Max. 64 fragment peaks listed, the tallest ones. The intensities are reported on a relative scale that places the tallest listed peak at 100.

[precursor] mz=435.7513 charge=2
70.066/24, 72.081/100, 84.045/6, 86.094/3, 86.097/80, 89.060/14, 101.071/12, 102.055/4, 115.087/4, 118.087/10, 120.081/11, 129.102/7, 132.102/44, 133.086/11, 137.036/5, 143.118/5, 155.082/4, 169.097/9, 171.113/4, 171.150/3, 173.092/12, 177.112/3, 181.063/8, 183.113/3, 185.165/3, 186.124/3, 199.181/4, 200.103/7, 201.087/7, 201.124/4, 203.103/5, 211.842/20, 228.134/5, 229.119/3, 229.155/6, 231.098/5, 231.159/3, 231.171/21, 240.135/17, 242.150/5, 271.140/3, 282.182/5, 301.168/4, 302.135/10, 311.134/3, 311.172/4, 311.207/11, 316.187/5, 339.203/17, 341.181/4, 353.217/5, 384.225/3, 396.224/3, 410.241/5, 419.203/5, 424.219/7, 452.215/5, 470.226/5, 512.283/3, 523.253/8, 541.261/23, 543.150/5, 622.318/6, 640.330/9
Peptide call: TEAPAAVVI, probability 99%
Theoretical neutral mass: 869.4858 Da
Precursor mass error: +2.5 ppm
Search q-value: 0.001
Source protein: rRNA methyltransferase 3, mitochondrial (MRM3, Q9HC36)
Taxon: Homo sapiens
Order taken from the database: T1-E2, P4-A5
Fragment annotation: imm. V 72.08; imm. L/I 86.10; y1 132.10; imm. P 70.07; b6 541.26; y2 231.17; int. APA 240.14; int. PAAV 339.20; int. EA-28 173.09; b3 302.14; int. AP 169.10; b7 640.33; b6-18 523.25; int. EA 201.09; b7-18 622.32; imm. E-18 84.05; a2 203.10; b2 231.10; int. AV-28 143.12; int. AAV 242.15; b5 470.23; b5-18 452.22; int. APAA 311.17; imm. E 102.06; int. AV 171.11

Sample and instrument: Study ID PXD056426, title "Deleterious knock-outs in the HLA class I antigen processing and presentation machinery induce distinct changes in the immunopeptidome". The sample was obtained from Homo sapiens. Conditions of this sample: strain: HAP1; material: cultured cells; extract: HLA class I immunopeptides (W6/32 immunoprecipitation). Protease treatment was omitted before the peptides were measured. These are HCD spectra acquired on Q Exactive HF.